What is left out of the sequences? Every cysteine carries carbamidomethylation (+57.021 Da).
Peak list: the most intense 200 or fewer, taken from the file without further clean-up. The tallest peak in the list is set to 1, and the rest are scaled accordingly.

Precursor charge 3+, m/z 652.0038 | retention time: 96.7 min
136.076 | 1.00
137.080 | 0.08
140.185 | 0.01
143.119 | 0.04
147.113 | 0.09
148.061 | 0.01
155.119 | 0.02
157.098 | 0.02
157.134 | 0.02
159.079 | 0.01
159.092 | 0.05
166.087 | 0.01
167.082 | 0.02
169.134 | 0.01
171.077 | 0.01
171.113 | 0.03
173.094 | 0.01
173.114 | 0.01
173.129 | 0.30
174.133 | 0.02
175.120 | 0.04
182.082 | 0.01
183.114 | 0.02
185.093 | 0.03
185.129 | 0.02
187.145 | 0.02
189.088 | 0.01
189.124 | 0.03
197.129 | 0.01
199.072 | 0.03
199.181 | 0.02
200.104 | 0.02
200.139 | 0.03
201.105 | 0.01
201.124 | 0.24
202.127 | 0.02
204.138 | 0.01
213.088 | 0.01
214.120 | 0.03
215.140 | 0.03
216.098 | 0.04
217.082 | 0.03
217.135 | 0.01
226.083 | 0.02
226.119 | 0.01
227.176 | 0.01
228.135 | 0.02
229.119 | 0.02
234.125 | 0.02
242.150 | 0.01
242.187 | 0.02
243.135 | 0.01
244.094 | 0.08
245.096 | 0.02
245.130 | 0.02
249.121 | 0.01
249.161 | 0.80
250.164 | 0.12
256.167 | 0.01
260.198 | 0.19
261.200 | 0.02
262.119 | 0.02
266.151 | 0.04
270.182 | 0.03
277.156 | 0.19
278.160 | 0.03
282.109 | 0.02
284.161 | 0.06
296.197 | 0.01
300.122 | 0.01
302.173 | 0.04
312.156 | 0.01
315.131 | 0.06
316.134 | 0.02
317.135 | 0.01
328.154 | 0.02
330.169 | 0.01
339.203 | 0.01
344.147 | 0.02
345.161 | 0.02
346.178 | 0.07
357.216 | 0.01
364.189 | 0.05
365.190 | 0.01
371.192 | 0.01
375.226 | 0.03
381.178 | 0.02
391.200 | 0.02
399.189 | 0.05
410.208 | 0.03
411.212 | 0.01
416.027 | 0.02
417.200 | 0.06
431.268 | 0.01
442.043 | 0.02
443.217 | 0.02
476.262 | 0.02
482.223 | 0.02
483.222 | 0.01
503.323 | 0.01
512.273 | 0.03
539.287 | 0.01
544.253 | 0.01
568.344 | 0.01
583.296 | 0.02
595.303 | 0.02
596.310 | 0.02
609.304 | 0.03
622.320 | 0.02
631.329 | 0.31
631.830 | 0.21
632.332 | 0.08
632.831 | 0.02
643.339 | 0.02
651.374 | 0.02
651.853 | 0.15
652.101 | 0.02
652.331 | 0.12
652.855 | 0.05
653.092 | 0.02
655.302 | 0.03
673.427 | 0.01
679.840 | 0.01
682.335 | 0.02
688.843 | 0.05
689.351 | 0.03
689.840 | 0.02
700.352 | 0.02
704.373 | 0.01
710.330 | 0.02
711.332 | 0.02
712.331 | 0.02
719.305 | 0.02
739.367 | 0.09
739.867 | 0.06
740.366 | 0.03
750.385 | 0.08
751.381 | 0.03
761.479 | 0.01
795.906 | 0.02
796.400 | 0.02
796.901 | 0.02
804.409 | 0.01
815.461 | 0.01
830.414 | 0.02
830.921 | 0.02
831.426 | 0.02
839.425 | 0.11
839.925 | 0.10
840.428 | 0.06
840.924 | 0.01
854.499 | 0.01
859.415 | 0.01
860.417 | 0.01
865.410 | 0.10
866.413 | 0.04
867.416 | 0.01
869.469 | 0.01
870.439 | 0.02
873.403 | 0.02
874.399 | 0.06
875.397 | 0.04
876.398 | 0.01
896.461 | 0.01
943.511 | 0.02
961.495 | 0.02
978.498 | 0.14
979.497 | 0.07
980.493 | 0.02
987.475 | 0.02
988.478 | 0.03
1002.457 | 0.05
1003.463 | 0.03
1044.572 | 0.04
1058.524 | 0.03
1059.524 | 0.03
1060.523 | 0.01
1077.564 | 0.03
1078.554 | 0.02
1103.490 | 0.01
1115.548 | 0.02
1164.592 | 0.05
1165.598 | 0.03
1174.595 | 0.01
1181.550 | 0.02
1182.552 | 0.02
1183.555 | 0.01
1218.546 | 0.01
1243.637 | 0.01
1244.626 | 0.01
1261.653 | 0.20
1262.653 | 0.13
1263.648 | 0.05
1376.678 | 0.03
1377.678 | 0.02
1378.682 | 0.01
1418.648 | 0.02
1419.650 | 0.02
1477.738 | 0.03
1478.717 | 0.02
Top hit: YLSLTDPSVLDSCKDLK
Probability: 99%
Elemental formula: C85H140N20O30S; Calculated mass: 1952.9765 Da; Precursor error: +6.7 ppm; Share of listed intensity explained: 71%; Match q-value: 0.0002; Observed mass: 1952.990 Da
Ion assignments:
147.113  y1
260.198  y2
375.226  y3
503.323  y4
750.385  y6
865.410  y7
978.498  y8
1077.564  y9
539.287  y9(2+)
1164.592  y10
1261.653  y11
631.329  y11(2+)
1376.678  y12
688.843  y12(2+)
1477.738  y13
739.367  y13(2+)
795.906  y14(2+)
839.425  y15(2+)
277.156  b2
364.189  b3
242.187  y2-H2O
357.216  y3-H2O
1243.637  y11-H2O
1244.626  y11-NH3
622.320  y11-H2O(2+)
679.840  y12-H2O(2+)
830.414  y15-H2O(2+)
346.178  b3-H2O
859.415  b8-H2O
249.161  a2
157.098  internal-PS-CO
167.082  internal-PS-H2O
173.129  internal-LS-CO
183.114  internal-LS-H2O
185.093  internal-PS
187.145  internal-LT-CO
189.088  internal-TD-CO
197.129  internal-LT-H2O
199.072  internal-TD-H2O
201.124  internal-LS
213.088  internal-DP
215.140  internal-LT
217.082  internal-TD
229.119  internal-LD
266.151  internal-PSV-H2O
282.109  internal-DPS-H2O
284.161  internal-PSV
300.122  internal-DPS
302.173  internal-SLT
312.156  internal-LTD-H2O
330.169  internal-LTD
399.189  internal-DPSV
417.200  internal-SLTD
512.273  internal-PSVLD
136.076  Imm-Y
137.080  Imm-Y isotope
174.133  internal-LS-CO isotope
202.127  internal-LS isotope
250.164  a2 isotope
261.200  y2 isotope
278.160  b2 isotope
365.190  b3 isotope
631.830  y11(2+) isotope
632.332  y11(2+) 2nd isotope
632.831  y11(2+) 3rd isotope
689.351  y12(2+) isotope
739.867  y13(2+) isotope
740.366  y13(2+) 2nd isotope
830.921  y15-H2O(2+) isotope
831.426  y15-H2O(2+) 2nd isotope
839.925  y15(2+) isotope
840.428  y15(2+) 2nd isotope
840.924  y15(2+) 3rd isotope
860.417  b8-H2O isotope
866.413  y7 isotope
867.416  y7 2nd isotope
979.497  y8 isotope
980.493  y8 2nd isotope
1165.598  y10 isotope
1262.653  y11 isotope
1263.648  y11 2nd isotope
1377.678  y12 isotope
1378.682  y12 2nd isotope

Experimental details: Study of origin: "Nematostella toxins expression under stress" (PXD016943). The analysed material came from Nematostella vectensis. Experimental condition: material: whole polyps (3 females pooled); strain: North Carolina population; treatment: control (20 °C, normal conditions). The peptides come from proteins digested with trypsin. Acquisition: HCD on Q Exactive.